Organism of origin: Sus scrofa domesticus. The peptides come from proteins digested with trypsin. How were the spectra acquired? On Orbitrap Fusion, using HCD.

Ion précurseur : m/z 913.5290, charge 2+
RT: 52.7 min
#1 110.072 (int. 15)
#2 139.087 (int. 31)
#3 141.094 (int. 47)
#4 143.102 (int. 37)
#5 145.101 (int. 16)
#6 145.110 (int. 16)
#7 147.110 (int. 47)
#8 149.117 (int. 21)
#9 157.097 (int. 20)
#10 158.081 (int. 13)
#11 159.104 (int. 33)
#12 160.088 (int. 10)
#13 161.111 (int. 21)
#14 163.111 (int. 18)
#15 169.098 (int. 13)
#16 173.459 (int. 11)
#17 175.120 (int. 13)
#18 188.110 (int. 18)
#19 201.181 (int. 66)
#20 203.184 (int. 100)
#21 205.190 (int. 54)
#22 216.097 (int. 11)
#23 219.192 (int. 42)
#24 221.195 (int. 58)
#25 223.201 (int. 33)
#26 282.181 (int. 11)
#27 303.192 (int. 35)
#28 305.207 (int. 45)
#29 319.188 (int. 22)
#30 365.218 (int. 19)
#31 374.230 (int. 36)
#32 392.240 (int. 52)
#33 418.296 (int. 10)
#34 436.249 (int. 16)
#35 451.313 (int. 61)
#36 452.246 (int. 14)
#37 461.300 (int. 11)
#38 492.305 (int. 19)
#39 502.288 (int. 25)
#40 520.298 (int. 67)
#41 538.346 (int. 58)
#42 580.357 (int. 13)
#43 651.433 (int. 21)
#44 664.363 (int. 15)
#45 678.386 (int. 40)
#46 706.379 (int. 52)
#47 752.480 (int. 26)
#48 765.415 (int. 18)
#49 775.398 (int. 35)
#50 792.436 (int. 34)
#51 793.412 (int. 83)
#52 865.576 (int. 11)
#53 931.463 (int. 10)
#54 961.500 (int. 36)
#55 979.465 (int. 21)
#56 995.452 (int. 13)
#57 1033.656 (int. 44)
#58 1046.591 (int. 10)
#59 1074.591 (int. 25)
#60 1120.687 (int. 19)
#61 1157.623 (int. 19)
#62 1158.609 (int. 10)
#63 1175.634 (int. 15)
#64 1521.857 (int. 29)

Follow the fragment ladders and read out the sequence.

Taking the precursor at m/z 913.5290 with its charge of 2+, we get a neutral mass of 1825.043 Da.

y ladder as read from the C-terminus, with water plus a proton (19.018) as the base:
y1 451.313: +432.295 = K(+304.21)
y2 538.346: +87.033 = S
y3 651.433: +113.087 = L/I
y4 752.480: +101.047 = T
y5 865.576: +113.096 = L/I
y7 1033.656: +168.080 = a mass that would fit A + P
y8 1120.687: +87.031 = S
What remains between the final y ion and the whole peptide (MH+)? 705.36 = a stretch that the mass alone does not identify

b series (read from the N-terminus; start 1.007, a proton):
b1 392.240: +391.233 = S with the terminal +304.21
b2 520.298: +128.058 = Q
b3 706.379: +186.081 = W
b4 793.412: +87.033 = S
b6 961.500: +168.088 = a mass that would fit A + P
b7 1074.591: +113.091 = L/I
b8 1175.634: +101.043 = T
From the final b ion to the whole peptide (MH+ minus water): 632.41 = a stretch that the mass alone does not identify

What the steps support is (+304.21)-SQWS{168.088}LTLSK(+304.21); they leave the rest open. Any L could be I.

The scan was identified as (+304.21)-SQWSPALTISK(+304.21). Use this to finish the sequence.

168.088 = PA (calculated 168.090)
Peptide mass: 1825.056 Da (calculated).

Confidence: 99%
Annotation:
- b4, 793.412
- b2, 520.298
- y1, 451.313
- y2, 538.346
- b3, 706.379
- b1, 392.240
- y7, 1033.656
- a3, 678.386
- b6, 961.500
- b4-18, 775.398
- y4, 752.480
- b2-18, 502.288
- b7, 1074.591
- y3, 651.433
- a2, 492.305
- b8-18, 1157.623
- y8, 1120.687
- a4, 765.415
- b8, 1175.634
- y5, 865.576
- int PAL, 282.181
- a7, 1046.591
- b8-17, 1158.609